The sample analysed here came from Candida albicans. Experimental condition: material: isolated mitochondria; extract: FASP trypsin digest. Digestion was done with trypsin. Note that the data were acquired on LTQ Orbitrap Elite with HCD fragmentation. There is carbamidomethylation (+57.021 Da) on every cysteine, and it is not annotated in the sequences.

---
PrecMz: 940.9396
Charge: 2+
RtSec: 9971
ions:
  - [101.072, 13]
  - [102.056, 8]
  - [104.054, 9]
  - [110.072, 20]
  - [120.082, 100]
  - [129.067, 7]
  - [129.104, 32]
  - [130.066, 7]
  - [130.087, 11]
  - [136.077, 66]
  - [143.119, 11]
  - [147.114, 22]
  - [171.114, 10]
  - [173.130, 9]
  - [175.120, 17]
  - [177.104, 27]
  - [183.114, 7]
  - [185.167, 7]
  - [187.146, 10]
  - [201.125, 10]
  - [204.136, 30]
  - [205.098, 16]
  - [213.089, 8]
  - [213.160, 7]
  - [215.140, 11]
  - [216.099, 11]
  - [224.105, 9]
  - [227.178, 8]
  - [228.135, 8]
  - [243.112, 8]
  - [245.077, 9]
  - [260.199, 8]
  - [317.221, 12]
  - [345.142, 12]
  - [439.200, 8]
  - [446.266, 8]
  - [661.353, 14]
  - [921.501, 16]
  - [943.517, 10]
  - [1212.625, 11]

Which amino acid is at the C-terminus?
That is lysine (K).

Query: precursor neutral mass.
1879.865 Da [(m/z − 1.00728) × 2].

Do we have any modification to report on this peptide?
None to report.

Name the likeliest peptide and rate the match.
GFDDSFYQFLSQEIGK
Confidence: 0.99
Alternatives: nothing close

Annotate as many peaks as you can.
147.11: y1 | 204.14: y2 | 317.22: y3 | 446.27: y4 | 661.35: y6 | 921.50: y8 | 1212.63: y10 | 205.10: b2 | 129.10: y1-H2O | 130.09: y1-NH3 | 177.10: a2 | 143.12: internal IG-CO | 171.11: internal IG | 173.13: internal LS-CO | 183.11: internal LS-H2O | 201.13: internal LS | 216.10: internal SQ | 345.14: internal SQE | 439.20: internal FYQ | 101.07: Imm-Q | 102.06: Imm-E | 120.08: Imm-F | 136.08: Imm-Y

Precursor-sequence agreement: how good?
The theoretical m/z is 940.9387, which gives an error of +1.0 ppm.